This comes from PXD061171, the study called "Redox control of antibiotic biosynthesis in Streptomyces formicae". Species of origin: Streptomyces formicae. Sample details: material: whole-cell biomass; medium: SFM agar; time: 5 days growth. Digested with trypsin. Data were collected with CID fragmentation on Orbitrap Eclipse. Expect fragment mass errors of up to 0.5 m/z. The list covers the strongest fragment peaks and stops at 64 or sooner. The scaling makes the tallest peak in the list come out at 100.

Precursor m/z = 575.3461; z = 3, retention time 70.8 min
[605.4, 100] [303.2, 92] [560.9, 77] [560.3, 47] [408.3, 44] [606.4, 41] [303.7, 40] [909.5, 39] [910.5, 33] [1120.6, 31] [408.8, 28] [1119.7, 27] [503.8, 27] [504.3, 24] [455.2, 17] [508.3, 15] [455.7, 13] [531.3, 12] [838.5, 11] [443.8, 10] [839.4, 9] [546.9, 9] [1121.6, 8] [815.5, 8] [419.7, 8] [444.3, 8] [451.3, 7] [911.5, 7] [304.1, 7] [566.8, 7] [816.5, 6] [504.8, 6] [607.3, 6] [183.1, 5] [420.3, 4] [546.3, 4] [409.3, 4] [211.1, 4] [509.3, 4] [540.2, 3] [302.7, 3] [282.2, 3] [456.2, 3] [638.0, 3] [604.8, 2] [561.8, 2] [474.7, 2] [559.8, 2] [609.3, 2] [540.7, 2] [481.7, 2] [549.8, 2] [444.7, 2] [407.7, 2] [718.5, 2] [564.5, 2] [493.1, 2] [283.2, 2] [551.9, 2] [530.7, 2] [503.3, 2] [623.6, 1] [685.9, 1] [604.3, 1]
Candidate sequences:
1. [+304.2071]-VDYGVAPIPGK[+304.2071] (confidence 99%)
Modifications: a TMTpro tag on the N-terminus and a TMTpro tag on K11
Error: -0.0 ppm
Bonds covered: 6 of 10
Source protein: Putative secreted solute-binding protein (KY5_6176, A0A291QI87)
Protein positions: 284-294
Species: Streptomyces formicae
Order not shown by the fragments: V1-V5
Fragment annotation: 451.3: y1, 508.3: y2, 605.4: y3, 303.2: y3^2, 718.5: y4, 815.5: y5, 408.3: y5^2, 443.8: y6^2, 838.5: b5, 419.7: b5^2, 909.5: b6, 455.2: b6^2, 503.8: b7^2, 1119.7: b8, 560.3: b8^2, 509.3: y2 M+1, 606.4: y3 M+1